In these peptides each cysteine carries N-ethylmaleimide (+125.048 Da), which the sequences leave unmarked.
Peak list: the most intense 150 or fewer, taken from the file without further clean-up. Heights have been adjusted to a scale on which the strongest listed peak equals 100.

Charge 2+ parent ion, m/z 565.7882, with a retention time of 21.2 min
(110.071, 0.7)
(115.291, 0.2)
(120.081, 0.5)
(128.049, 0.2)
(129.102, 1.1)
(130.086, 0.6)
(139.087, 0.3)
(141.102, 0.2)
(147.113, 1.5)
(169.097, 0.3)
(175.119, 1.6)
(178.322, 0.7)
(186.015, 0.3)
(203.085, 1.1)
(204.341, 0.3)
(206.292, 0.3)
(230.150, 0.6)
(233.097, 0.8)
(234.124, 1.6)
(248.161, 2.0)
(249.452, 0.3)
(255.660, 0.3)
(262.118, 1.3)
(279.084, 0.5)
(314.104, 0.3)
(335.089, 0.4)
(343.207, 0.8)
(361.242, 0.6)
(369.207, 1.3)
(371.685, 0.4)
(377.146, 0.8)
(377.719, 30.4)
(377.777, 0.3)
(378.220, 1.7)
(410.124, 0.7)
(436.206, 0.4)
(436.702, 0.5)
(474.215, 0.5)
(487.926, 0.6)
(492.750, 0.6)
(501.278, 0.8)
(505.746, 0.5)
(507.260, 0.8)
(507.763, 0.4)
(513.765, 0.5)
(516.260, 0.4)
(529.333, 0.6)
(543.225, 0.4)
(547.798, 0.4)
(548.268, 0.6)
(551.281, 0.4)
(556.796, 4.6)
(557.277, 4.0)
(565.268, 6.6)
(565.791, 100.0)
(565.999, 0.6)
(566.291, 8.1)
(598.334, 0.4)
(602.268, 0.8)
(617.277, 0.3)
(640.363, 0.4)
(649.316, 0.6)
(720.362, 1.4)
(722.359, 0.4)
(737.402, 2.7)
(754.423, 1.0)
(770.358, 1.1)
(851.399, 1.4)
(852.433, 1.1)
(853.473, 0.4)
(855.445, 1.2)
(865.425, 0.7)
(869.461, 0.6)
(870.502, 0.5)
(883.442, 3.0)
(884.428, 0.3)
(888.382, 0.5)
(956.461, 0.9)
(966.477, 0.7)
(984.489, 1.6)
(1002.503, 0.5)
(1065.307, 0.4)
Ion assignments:
- 175.119: y_1
- 343.207: y_3
- 754.423: y_7
- 377.719: y_7^2
- 869.461: y_8
- 262.118: b_2
- 377.146: b_3
- 956.461: b_9
- 640.363: y_6-17
- 737.402: y_7-17
- 369.207: y_7-17^2
- 852.433: y_8-17
- 770.358: b_7-18
- 234.124: a_2
- 557.277: precursor-17^2
- 565.791: precursor^2
- 141.102: internal PA-28
- 169.097: internal PA
- 120.081: imm. F
- 378.220: y_7^2 isotope
- 566.291: precursor^2 isotope
Peptide candidates:
1. NFDPASRPAR	0.80
Neutral mass: 1129.562 Da

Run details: The study's record names Yarrowia lipolytica and Rhodotorula toruloides. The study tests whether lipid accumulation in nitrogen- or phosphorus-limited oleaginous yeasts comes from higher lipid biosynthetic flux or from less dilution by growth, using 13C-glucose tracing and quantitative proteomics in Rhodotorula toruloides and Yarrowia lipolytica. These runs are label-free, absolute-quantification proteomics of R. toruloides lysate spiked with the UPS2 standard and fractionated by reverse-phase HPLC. Sample details: strain: IFO0880; material: cells; method: label-free data-dependent acquisition, Orbitrap Fusion Lumos. The proteins had been digested by trypsin. Acquired with HCD fragmentation.